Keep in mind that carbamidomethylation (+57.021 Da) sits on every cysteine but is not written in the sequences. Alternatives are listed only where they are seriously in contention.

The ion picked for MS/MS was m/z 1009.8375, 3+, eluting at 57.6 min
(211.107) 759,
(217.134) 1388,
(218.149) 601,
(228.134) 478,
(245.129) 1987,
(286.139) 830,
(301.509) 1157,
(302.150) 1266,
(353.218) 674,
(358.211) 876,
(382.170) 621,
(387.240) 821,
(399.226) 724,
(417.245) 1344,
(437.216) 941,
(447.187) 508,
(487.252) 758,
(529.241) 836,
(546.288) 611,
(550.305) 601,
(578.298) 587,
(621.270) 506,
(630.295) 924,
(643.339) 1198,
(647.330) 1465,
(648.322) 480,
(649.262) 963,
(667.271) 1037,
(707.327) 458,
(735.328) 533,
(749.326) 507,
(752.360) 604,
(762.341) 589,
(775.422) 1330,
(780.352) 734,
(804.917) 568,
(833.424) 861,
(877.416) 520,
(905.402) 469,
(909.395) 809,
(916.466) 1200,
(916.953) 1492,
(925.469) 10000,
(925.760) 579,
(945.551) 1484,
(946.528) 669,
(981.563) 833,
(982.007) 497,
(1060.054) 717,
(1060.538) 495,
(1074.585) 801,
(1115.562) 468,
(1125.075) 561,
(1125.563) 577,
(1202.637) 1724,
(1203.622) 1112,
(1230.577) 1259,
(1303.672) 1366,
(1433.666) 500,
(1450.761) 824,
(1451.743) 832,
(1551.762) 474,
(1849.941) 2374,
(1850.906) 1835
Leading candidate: SDYGPFIEVGIPSGGTFTGAEGIKTEAQAK [99%]
PTMs: none
Share of listed intensity explained: 66%
Bonds covered: 17 of 29
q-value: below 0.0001
Organism: Streptomyces peucetius
Precursor neutral mass: 3026.491 Da
Fragment annotation: internal PF-CO 217.134 | y2 218.149 | internal PF 245.129 | internal EVG 286.139 | internal GPF 302.150 | internal PFI 358.211 | internal IEVG 399.226 | y4 417.245 | internal PFIE 487.252 | y5 546.288 | y13-H2O^2 643.339 | y6 647.330 | b6-H2O 649.262 | b6 667.271 | a7 752.360 | b7-H2O 762.341 | y7 775.422 | b7 780.352 | y16^2 804.917 | y17^2 833.424 | b8 909.395 | y19-H2O^2 916.466 | y19-NH3^2 916.953 | y19^2 925.469 | y9 945.551 | y20^2 982.007 | y22^2 1060.054 | y10 1074.585 | y23-H2O^2 1115.562 | y12 1202.637 | y13 1303.672 | y14 1450.761 | y19 1849.941

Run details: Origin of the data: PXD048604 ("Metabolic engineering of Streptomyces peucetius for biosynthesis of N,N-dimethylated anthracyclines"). Source species: Streptomyces peucetius subsp. caesius. Digest: trypsin. How were the spectra acquired? On Q Exactive HF, using HCD.